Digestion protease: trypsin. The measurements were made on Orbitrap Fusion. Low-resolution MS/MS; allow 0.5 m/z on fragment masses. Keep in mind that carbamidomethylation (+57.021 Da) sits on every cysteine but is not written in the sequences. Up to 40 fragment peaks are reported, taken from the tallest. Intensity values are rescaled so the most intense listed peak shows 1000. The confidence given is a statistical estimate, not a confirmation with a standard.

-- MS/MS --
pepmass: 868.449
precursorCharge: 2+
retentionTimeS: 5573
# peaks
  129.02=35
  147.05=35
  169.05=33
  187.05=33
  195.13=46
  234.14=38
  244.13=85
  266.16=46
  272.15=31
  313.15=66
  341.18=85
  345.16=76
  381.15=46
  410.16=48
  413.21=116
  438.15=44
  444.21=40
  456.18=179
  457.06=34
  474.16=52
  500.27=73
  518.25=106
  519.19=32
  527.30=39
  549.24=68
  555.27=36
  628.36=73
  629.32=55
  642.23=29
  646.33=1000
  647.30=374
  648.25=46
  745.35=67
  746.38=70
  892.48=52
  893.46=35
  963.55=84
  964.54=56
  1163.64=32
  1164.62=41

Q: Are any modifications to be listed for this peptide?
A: No reportable modification.

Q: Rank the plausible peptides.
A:
* ETGADVSIAFVPPAFSK (0.99)

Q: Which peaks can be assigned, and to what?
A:
129.02	y_1-H2O
147.05	y_1
234.14	y_2
341.18	b_4-H2O
381.15	y_3
456.18	b_5-H2O
457.06	b_5-H2O iso1
474.16	b_5
549.24	y_5
555.27	b_6-H2O
628.36	y_6-H2O
642.23	b_7-H2O
646.33	y_6
647.30	y_6 iso1
745.35	y_7
892.48	y_8
893.46	y_8 iso1
963.55	y_9
964.54	y_9 iso1
1163.64	y_11

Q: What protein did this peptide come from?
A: Succinate--CoA ligase [ADP-forming] subunit alpha (sucD, A0R3M3), residues 72 to 88.

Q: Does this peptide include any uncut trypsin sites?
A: None were missed.

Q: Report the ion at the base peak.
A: The identity of the m/z 646.33 peak is y_6: the last 6 residues (PPAFSK), charge 1+.

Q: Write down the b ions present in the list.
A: b5.